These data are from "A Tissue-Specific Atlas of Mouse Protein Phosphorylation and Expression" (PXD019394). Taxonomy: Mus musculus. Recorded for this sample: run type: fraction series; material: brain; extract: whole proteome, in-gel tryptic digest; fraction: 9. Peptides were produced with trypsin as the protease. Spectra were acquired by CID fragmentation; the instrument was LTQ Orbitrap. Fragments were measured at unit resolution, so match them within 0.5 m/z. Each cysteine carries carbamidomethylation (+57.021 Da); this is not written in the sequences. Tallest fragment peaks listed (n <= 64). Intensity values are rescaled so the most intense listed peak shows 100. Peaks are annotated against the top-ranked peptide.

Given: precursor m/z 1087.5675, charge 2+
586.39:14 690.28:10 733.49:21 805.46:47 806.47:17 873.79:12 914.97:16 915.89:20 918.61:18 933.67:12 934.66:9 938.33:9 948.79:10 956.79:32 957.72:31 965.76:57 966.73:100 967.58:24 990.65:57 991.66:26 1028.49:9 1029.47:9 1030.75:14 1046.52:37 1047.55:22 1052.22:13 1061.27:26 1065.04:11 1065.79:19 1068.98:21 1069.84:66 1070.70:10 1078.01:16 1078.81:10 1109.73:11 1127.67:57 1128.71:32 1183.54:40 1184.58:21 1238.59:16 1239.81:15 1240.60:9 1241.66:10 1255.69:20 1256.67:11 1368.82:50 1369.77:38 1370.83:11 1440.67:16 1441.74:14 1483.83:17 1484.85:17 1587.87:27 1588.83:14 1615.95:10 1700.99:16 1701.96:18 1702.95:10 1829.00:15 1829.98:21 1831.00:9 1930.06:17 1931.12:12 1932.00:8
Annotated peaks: 586.39: y5, 733.49: y6, 933.67: y8, 990.65: y9, 1127.67: y10, 1255.69: y11, 1368.82: y12, 1483.83: y13, 1932.00: y17, 966.73: y17(2+), 1030.75: y18(2+), 690.28: b6, 805.46: b7, 918.61: b8, 1046.52: b9, 1183.54: b10, 1440.67: b13, 1587.87: b14, 1700.99: b15, 1829.00: b16, 914.97: b16(2+), 1930.06: b17, 965.76: b17(2+), 1028.49: b9-H2O, 1078.01: precursor-H2O(2+), 806.47: b7+i, 934.66: y8+i, 991.66: y9+i, 1047.55: b9+i, 1128.71: y10+i, 1184.58: b10+i, 1256.67: y11+i, 1369.77: y12+i, 1441.74: b13+i, 1484.85: y13+i, 1588.83: b14+i, 1701.96: b15+i, 1829.98: b16+i, 1931.12: b17+i
Match: LKGEMMDLQHGSLFLQTPK as its M+1 isotope
Confidence in the match: 45%
Next best: LKGEMMDLQHGSLFLKTPK as its M+1 isotope (40%)